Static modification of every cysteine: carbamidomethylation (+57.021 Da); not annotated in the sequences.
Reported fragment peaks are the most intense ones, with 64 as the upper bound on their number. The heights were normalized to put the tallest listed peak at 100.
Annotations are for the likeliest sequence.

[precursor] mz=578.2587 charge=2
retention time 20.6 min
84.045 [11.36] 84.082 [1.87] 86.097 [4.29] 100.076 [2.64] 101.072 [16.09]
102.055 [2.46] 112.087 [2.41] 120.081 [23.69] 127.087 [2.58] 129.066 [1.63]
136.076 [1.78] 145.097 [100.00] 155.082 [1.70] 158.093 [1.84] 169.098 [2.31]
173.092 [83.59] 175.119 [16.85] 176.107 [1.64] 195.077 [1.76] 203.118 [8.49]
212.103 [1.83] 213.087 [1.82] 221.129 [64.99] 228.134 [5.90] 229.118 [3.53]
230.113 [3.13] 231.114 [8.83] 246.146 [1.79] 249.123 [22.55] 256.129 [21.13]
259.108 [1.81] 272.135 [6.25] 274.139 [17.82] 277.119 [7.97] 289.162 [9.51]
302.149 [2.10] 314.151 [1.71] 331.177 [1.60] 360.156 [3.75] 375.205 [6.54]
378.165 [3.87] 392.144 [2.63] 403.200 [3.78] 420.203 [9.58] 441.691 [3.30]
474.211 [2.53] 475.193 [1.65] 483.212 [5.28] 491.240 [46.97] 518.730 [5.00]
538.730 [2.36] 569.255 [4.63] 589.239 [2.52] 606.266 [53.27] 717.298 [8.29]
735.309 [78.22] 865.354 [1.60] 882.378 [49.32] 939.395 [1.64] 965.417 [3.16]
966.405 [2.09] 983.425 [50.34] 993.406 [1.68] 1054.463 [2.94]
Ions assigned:
175.119: y(1)+ +R
289.162: y(2)+ +N
420.203: y(3)+ +M
491.240: y(4)+ +A
606.266: y(5)+ +D
735.309: y(6)+ +E
882.378: y(7)+ +F
441.691: y(7)++
983.425: y(8)+ +T
1054.463: y(9)+ +A
173.092: b(2)+ +TA
274.139: b(3)+ +T
158.093: y(1)-NH3+
272.135: y(2)-NH3+
474.211: y(4)-NH3+
589.239: y(5)-NH3+
717.298: y(6)-H2O+
865.354: y(7)-NH3+
965.417: y(8)-H2O+
966.405: y(8)-NH3+
483.212: y(8)-H2O++
518.730: y(9)-H2O++
155.082: b(2)-H2O+
256.129: b(3)-H2O+
403.200: b(4)-H2O+
145.097: a(2)+
246.146: a(3)+
569.255: precursor-H2O++
221.129: TF-CO internal
231.114: TF-H2O internal
249.123: TF internal
259.108: FE-H2O internal
277.119: FE internal
360.156: TFE-H2O internal
378.165: TFE internal
392.144: FED internal
84.045: imm E-H2O
102.055: imm E
112.087: imm R-NH3
120.081: imm F
Peptide: TATFEDAMNR
Confidence: 0.99
Modifications: none
Monoisotopic mass: 1154.5026 Da
Error: +0.2 ppm
Explained intensity: 90%
Cleavages seen: 9 of 9
Protein match: Uncharacterized protein (MXAN_3776, Q1D5W5)
Residues: 95-104
Neutral mass: 1154.503 Da

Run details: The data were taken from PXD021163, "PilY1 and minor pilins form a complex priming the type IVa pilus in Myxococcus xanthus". The material is from Myxococcus xanthus DK 1622. Sample details: strain: DK1622 derivative. enzyme=trypsin. The instrument was Q Exactive.